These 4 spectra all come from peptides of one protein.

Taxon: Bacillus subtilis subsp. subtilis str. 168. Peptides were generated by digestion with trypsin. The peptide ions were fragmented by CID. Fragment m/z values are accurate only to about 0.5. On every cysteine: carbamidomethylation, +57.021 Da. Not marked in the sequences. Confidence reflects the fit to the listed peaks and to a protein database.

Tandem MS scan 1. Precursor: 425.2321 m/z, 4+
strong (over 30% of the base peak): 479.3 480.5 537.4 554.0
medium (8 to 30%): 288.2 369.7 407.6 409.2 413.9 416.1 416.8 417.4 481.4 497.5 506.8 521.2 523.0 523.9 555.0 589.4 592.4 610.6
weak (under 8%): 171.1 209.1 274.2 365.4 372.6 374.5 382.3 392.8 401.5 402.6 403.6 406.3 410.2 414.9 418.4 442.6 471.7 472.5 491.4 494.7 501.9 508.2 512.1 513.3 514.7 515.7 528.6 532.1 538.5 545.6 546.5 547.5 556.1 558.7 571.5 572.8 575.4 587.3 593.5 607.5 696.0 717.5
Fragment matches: 288.2 = y(2); 407.6 = y(10)^3; 417.4 = y(3); 418.4 = y(3) iso1; 479.3 = b(5); 480.5 = y(8)^2; 497.5 = y(13)^3; 521.2 = y(14)^3; 554.0 = y(9)^2; 589.4 = y(5); 592.4 = b(6); 593.5 = b(6) iso1; 610.6 = y(10)^2; 717.5 = y(6)
ID: HAVGNIFNKKGDELR 0.99

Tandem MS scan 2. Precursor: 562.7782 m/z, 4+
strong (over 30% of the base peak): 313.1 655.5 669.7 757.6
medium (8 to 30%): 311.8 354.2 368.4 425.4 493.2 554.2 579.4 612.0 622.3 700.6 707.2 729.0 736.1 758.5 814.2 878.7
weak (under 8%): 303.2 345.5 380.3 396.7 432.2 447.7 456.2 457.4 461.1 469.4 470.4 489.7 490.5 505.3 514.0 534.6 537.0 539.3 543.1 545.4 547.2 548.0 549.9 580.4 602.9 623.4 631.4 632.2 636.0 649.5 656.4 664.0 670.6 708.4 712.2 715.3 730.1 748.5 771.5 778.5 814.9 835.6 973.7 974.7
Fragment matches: 303.2 = y(2); 311.8 = b(5)^2; 354.2 = y(5)^2; 368.4 = b(6)^2; 425.4 = y(7)^2; 432.2 = y(3); 493.2 = b(4); 547.2 = y(9)^2; 579.4 = y(4); 580.4 = y(4) iso1; 612.0 = y(10)^2; 622.3 = b(5); 623.4 = b(5) iso1; 655.5 = y(11)^2; 669.7 = y(17)^3; 700.6 = b(12)^2; 729.0 = y(12)^2; 736.1 = b(13)^2; 757.6 = y(13)^2; 778.5 = y(6); 814.2 = y(14)^2; 878.7 = y(15)^2
ID: NKIHEIGFSEDEAAQFEKR 0.99

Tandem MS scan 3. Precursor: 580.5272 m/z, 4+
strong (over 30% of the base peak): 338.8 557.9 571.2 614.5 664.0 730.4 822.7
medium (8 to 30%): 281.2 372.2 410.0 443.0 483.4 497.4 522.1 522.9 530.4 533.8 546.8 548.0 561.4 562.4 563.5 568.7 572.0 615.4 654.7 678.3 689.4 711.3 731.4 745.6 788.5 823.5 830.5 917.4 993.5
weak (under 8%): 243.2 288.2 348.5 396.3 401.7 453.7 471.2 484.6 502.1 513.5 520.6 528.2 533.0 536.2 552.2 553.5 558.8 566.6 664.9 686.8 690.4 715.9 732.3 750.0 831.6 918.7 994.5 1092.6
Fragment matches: 281.2 = y(4)^2; 288.2 = b(3); 338.8 = y(5)^2; 396.3 = y(6)^2; 410.0 = y(10)^3; 443.0 = y(11)^3; 497.4 = b(9)^2 or y(12)^3; 530.4 = y(13)^3; 546.8 = b(10)^2; 557.9 = y(9)^2; 561.4 = y(4); 568.7 = y(14)^3; 614.5 = y(10)^2; 654.7 = y(16)^3; 664.0 = y(11)^2; 678.3 = y(17)^3; 711.3 = y(18)^3; 730.4 = y(19)^3; 745.6 = y(12)^2; 822.7 = b(15)^2; 830.5 = b(8); 831.6 = b(8) iso1; 917.4 = y(15)^2; 993.5 = b(9); 994.5 = b(9) iso1; 1092.6 = b(10)
ID: MGVAKEDVYVLAHDDDRTER 0.99

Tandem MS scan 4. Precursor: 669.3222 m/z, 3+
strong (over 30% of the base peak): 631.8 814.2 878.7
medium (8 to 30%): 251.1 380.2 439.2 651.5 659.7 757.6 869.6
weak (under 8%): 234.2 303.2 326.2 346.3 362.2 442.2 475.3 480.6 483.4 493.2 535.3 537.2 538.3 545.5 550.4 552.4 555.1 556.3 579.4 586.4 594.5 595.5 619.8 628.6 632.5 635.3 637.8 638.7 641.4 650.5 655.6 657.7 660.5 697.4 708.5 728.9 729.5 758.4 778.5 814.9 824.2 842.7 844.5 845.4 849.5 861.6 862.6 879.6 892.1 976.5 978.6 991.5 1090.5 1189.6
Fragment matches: 251.1 = b(2); 303.2 = y(2); 362.2 = b(3)-18; 380.2 = b(3); 475.3 = b(4)-18; 493.2 = b(4); 550.4 = b(5); 631.8 = y(16)^3; 650.5 = b(12)^2; 697.4 = b(6); 728.9 = y(12)^2; 757.6 = y(13)^2; 778.5 = y(6); 814.2 = y(14)^2; 849.5 = y(7); 869.6 = y(15)-18^2; 878.7 = y(15)^2; 978.6 = y(8)
ID: IHEIGFSEDEAAQFEKR 0.99

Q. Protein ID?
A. General stress protein 17M (yflT, P80241).

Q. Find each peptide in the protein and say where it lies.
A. MGVAKEDVYVLAHDDDRTER (24-43), HAVGNIFNKKGDELR (62-76), NKIHEIGFSEDEAAQFEKR (77-95), IHEIGFSEDEAAQFEKR (79-95).

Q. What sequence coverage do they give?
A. 54 of 115 residues, which is 47%.